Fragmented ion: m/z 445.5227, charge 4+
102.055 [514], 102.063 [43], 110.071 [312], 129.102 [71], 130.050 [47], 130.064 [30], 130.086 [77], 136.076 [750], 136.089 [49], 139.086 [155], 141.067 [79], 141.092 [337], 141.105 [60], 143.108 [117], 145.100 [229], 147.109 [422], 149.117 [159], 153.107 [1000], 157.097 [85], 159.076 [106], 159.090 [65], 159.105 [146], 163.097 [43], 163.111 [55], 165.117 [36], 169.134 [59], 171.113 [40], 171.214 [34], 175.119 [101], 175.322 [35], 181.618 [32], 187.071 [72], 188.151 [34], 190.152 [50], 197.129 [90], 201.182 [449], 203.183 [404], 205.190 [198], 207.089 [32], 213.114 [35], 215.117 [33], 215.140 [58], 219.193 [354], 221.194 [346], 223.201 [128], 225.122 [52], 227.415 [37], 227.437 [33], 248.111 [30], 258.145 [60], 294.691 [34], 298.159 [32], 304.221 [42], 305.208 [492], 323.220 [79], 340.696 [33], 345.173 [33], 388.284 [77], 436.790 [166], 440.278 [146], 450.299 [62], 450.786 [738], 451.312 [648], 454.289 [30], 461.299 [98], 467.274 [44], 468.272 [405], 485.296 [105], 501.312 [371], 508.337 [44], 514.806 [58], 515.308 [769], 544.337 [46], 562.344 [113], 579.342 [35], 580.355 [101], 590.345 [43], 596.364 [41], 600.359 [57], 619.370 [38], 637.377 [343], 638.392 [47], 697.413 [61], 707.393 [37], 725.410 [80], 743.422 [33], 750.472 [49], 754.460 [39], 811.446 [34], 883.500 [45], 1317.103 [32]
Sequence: (itraq8)-YK(itraq8)ELGEK(itraq8), 0.99
Elemental formula: C60[13C]21H135N18[15N]3O22
Theoretical neutral mass: 1778.0706 Da
Error: -5.0 ppm
Intensity explained: 38%
Cleavages seen: 6 of 6
Neutral mass: 1778.062 Da
Peak labels:
| m/z | ion |
|---|---|
| 451.31 | y(1) |
| 580.36 | y(2) |
| 637.38 | y(3) |
| 468.27 | b(1) |
| 450.79 | b(2)^2 |
| 515.31 | b(3)^2 |
| 600.36 | b(5)^2 |
| 562.34 | y(2)-H2O |
| 619.37 | y(3)-H2O |
| 440.28 | a(1) |
| 102.06 | imm E |
| 136.08 | imm Y |
| 305.21 | intact tag |

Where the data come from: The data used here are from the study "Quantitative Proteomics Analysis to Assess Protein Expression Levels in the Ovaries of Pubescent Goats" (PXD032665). In terms of species, the sample is from Capra hircus. Sample details: strain: Anhui white goat; material: ovary; itraq mix: prepubertal and pubertal ovaries. The protease here was trypsin. Source instrument: Q Exactive HF.